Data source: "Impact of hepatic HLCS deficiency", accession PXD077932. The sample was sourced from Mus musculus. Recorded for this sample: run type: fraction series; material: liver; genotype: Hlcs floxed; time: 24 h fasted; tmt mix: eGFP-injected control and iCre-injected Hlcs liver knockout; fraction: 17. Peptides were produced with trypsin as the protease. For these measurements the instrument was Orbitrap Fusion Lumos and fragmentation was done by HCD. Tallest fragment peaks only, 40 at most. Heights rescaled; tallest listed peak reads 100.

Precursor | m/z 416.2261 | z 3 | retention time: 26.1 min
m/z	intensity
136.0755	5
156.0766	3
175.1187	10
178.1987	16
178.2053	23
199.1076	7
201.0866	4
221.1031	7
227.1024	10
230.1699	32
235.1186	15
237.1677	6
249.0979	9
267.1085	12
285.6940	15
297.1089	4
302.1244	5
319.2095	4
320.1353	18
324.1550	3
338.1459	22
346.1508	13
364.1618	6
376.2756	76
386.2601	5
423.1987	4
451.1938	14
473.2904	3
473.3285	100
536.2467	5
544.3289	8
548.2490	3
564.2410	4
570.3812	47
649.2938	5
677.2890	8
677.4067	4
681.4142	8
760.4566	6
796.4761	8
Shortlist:
1. (ac)-AAEHPEPPK(tmt) | 0.99
Mods: acetylation on the N-terminus and a TMT 6/10/11-plex tag on K9
Calculated monoisotopic mass: 1245.6556 Da
Precursor error: +0.7 ppm
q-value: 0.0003
From protein: Splicing factor 3B subunit 2 (Sf3b2, Q3UJB0)
Taxon: Mus musculus
Measured neutral mass: 1245.656 Da
Residues the ladder does not order: A1-H4
Labelled peaks:
mz,ion
199.1076,internal PE-28
201.0866,internal AE
227.1024,internal PE
230.1699,cleaved tag
235.1186,internal HP
237.1677,y2^2+
249.0979,internal EH-18
267.1085,internal EH
285.6940,y3^2+
320.1353,internal AEH-18
324.1550,internal PEP
338.1459,internal AEH
346.1508,internal EHP-18
364.1618,internal EHP
376.2756,y1
423.1987,a4
451.1938,b4
473.3285,y2
548.2490,b5
570.3812,y3
649.2938,a6
677.2890,b6
681.4142,y4-18
796.4761,y5